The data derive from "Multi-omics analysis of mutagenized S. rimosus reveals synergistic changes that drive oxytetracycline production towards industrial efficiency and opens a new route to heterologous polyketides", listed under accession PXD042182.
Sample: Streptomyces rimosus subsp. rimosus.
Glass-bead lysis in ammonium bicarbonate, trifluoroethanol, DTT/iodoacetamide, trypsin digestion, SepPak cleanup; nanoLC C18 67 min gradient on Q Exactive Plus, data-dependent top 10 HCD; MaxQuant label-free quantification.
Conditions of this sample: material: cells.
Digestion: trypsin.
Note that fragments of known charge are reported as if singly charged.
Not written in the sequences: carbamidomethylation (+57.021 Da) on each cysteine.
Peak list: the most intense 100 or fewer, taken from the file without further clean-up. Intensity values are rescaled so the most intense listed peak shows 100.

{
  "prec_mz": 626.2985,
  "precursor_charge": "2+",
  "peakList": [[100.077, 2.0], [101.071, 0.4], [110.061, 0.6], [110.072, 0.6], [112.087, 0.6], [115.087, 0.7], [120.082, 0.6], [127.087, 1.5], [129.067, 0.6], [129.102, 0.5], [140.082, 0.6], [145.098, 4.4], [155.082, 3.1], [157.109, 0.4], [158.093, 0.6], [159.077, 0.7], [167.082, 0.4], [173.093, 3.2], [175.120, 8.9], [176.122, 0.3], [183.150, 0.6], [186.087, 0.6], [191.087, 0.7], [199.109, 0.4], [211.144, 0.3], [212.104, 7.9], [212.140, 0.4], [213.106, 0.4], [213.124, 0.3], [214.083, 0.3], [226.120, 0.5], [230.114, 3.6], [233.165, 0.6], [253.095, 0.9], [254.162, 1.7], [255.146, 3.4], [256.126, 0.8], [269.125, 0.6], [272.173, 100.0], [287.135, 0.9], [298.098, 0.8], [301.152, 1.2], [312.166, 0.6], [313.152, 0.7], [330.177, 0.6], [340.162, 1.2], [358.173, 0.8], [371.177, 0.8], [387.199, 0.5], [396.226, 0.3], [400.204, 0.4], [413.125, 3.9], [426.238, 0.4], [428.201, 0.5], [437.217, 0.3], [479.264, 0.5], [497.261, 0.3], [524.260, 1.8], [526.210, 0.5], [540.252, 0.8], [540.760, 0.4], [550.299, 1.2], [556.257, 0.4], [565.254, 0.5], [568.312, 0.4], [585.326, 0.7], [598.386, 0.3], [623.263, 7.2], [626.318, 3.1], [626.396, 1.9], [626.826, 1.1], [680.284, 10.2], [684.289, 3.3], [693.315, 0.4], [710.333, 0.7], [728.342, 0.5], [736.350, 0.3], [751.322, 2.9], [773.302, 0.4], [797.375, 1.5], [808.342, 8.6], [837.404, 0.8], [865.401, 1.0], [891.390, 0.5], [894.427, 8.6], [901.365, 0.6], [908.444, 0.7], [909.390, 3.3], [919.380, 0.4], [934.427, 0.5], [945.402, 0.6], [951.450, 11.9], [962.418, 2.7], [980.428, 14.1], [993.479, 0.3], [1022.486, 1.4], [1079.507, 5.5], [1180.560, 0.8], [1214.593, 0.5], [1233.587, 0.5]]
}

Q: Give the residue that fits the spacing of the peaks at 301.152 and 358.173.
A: Observed difference: 57.021. Matching residue: glycine (G). Residue mass: 57.021.

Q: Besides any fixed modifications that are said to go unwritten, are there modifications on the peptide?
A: No, there is none to report.

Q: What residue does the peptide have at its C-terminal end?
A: It is arginine (R).

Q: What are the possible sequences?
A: {"ATGAGPLCHDPR": 0.99}

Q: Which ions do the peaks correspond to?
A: internal-GA-28 at 101.071, imm(H) at 110.072, imm(R-17) at 112.087, internal-GA at 129.067, a2 at 145.098, b2-18 at 155.082, y1-18 at 157.109, y1-17 at 158.093, internal-TG at 159.077, b2 at 173.093, y1 at 175.120, y1 isotope at 176.122, internal-PL-28 at 183.150, internal-GAG at 186.087, internal-PL at 211.144, b3-18 at 212.104, b3-18 isotope at 213.106, internal-AGP at 226.120, b3 at 230.114, internal-HD at 253.095, y2-18 at 254.162, y2-17 at 255.146, y2 at 272.173, internal-TGAG at 287.135, internal-CH at 298.098, b4 at 301.152, a5 at 330.177, b5-18 at 340.162, b5 at 358.173, internal-PLC at 371.177, y3 at 387.199, internal-CHD at 413.125, b6-18 at 437.217, y4 at 524.260, internal-LCHD at 526.210, y10^2 at 540.252, b7-18 at 550.299, b7 at 568.312, internal-PLCHD at 623.263, y5 at 684.289, b8-18 at 710.333, b8 at 728.342, y6 at 797.375, a9 at 837.404, b9 at 865.401, y7 at 894.427, y8-17 at 934.427, y8 at 951.450, b10-18 at 962.418, b10 at 980.428, y9 at 1022.486, y10 at 1079.507, y11 at 1180.560

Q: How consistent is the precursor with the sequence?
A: The calculated m/z equals 626.2986; accordingly, the error equals -0.1 ppm.